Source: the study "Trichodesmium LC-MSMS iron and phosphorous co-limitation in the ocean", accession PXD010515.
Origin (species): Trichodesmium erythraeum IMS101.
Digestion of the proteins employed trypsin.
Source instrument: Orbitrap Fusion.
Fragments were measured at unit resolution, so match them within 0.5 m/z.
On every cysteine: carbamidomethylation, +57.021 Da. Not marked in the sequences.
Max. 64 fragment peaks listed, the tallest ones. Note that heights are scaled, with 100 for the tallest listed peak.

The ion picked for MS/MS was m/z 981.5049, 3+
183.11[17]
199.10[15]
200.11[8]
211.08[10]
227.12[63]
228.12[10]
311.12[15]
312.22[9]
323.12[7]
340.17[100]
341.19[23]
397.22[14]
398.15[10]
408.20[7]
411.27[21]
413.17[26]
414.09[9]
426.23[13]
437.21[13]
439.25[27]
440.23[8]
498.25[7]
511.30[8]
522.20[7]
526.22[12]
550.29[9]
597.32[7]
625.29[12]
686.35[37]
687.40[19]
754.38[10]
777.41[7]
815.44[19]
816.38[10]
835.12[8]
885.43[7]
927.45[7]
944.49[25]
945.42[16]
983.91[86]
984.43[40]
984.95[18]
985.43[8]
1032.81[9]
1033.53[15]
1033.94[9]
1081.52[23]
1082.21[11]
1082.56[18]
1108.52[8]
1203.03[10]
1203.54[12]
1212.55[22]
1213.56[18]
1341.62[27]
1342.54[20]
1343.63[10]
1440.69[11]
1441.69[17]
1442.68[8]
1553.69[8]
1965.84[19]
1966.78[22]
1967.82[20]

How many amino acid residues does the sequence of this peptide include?
Peptide length = 26 residues.

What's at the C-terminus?
Arginine, i.e. R.

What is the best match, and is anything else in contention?
LSQPLPEIVPAEDIVEMHEEPLMAVR
Confidence: 99%
Alternatives: none found

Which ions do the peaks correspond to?
183.11	b2-H2O
311.12	b3-H2O
426.23	b4
511.30	a5
522.20	b5-NH3
686.35	y6
687.40	y6 13C
777.41	y13^2
815.44	y7
816.38	y7 13C
835.12	y14^2
927.45	y8-NH3
944.49	y8
945.42	y8 13C
983.91	y17^2
1032.81	y18^2
1081.52	y9
1203.03	y21^2
1212.55	y10
1213.56	y10 13C
1341.62	y11
1342.54	y11 13C
1440.69	y12
1553.69	y13
1965.84	y17
1966.78	y17 13C

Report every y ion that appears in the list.
y6, y7, y8, y9, y10, y11, y12, y13, y14, y17, y18 and y21.